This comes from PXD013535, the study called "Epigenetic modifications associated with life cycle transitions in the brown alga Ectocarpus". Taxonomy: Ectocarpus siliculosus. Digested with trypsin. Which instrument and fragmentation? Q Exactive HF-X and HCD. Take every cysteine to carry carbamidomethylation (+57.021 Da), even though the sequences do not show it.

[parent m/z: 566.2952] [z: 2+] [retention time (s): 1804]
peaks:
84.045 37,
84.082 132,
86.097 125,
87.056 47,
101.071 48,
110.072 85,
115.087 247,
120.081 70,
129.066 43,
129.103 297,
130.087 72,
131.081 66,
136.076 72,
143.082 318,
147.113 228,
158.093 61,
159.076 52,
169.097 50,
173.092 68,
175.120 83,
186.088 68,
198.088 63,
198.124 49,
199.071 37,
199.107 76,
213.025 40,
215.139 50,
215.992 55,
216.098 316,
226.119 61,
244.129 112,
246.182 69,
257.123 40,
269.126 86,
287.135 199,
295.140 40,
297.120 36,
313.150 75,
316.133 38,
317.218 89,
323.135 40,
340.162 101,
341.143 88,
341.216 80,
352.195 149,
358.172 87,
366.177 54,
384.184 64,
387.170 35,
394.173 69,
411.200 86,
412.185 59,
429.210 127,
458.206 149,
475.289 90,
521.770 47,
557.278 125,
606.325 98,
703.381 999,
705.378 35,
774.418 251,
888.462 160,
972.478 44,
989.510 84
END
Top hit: AATNAPMSAAVK
Est. probability: 99%
Mods: none; Precursor mass error: +0.4 ppm; Intensity explained: 80%; Backbone bonds with an ion: 9 of 11; Protein match: MRPL25 domain-containing protein (Esi_0058_0050, D7G4S4); Residues: 212-223; Measured neutral mass: 1130.576 Da
Identified fragments: 147.11 (y1 +K); 246.18 (y2 +V); 317.22 (y3 +A); 475.29 (y5 +SA); 606.33 (y6 +M); 703.38 (y7 +P); 352.20 (y7^2+); 774.42 (y8 +A); 888.46 (y9 +N); 989.51 (y10 +T); 143.08 (b2 +AA); 244.13 (b3 +T); 358.17 (b4 +N); 429.21 (b5 +A); 129.10 (y1-H2O); 130.09 (y1-NH3); 972.48 (y10-NH3); 521.77 (y11-H2O^2+); 226.12 (b3-H2O); 340.16 (b4-H2O); 341.14 (b4-NH3); 411.20 (b5-H2O); 412.19 (b5-NH3); 115.09 (a2); 131.08 (internal SA-CO); 158.09 (internal NA-CO); 159.08 (internal SA); 169.10 (internal AP); 173.09 (internal AT); 186.09 (internal NA); 198.09 (internal TN-H2O); 216.10 (internal TN); 269.13 (internal ATN-H2O); 287.14 (internal ATN); 316.13 (internal PMS); 387.17 (internal APMS); 458.21 (internal PMSAA); 557.28 (internal PMSAAV); 84.08 (imm. K-NH3); 87.06 (imm. N)